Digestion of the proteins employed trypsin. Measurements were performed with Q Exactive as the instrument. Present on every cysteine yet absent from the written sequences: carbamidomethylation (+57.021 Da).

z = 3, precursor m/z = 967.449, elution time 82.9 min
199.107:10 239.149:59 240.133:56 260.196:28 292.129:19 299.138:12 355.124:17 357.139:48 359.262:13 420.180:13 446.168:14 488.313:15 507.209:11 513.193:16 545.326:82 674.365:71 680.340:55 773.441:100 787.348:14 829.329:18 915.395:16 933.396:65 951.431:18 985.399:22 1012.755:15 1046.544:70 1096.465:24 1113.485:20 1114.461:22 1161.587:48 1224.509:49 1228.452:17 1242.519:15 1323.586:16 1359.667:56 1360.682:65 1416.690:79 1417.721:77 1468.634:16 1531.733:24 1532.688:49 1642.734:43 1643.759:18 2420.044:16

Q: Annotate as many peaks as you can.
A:
773.441: y7
545.326: y5
1416.690: y13
674.365: y6
1046.544: y9
933.396: b9-17
1360.682: y12 isotope
239.149: b2-18
240.133: b2-17
1359.667: y12
680.340: y12(2+)
1224.509: b11-17
357.139: PGSD internal
1161.587: y10
1642.734: y15-17
260.196: y2
1531.733: y14
1096.465: b10-17
1113.485: b10
292.129: YQ internal
488.313: y4
787.348: b8
359.262: y3
199.107: PT internal

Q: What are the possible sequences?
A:
- QKPGSDSSYYQQDGPTDCIVEGEVLK - 0.99

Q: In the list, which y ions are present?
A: y2, y3, y4, y5, y6, y7, y9, y10, y12, y13 and y14.

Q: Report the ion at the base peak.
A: Peak m/z 773.441 -> y7: the last 7 residues (VEGEVLK), charge 1+.

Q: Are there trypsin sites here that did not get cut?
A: None present.